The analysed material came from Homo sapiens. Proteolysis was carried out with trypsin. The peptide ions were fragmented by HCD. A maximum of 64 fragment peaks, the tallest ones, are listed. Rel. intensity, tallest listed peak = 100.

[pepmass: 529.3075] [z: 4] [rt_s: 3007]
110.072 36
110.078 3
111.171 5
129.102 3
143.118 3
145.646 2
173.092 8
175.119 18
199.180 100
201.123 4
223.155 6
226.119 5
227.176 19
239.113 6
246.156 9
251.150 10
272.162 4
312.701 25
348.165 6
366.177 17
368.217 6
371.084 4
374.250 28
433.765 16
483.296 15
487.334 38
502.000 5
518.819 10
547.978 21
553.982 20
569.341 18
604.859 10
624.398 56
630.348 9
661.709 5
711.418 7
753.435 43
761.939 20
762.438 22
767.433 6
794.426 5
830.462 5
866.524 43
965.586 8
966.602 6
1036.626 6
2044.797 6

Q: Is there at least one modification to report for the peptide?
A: Nope.

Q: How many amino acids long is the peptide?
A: 19 amino acid residues.

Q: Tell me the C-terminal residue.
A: R, that is, arginine.

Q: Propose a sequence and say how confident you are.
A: LIDLHTNVATAVLEHIKAR (confidence 0.99)

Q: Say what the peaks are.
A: 199.180 (a2) | 624.398 (y5) | 866.524 (y7) | 753.435 (y6) | 487.334 (y4) | 110.072 (immonium H) | 374.250 (y3) | 312.701 (y5++) | 762.438 (y14++ M+1) | 761.939 (y14++) | 553.982 (y15+++) | 227.176 (b2) | 569.341 (y10++) | 175.119 (y1) | 366.177 (int(DLH)) | 433.765 (y7++) | 483.296 (y8++) | 251.150 (int(LH)) | 518.819 (y9++) | 604.859 (y11++) | 246.156 (y2) | 965.586 (y8) | 173.092 (int(AT)) | 711.418 (y13++) | 239.113 (int(HT)) | 223.155 (int(LH-CO)) | 368.217 (y6-H2O++) | 1036.626 (y9) | 830.462 (y15++) | 272.162 (int(VAT))

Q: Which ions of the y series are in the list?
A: y1, y2, y3, y4, y5, y6, y7, y8, y9, y10, y11, y13, y14 and y15.

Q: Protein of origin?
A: Sec1 family domain-containing protein 1 (SCFD1, Q8WVM8), residues 398 to 416.

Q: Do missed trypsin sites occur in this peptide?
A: The enzyme failed to cut after K17, giving a count of 1.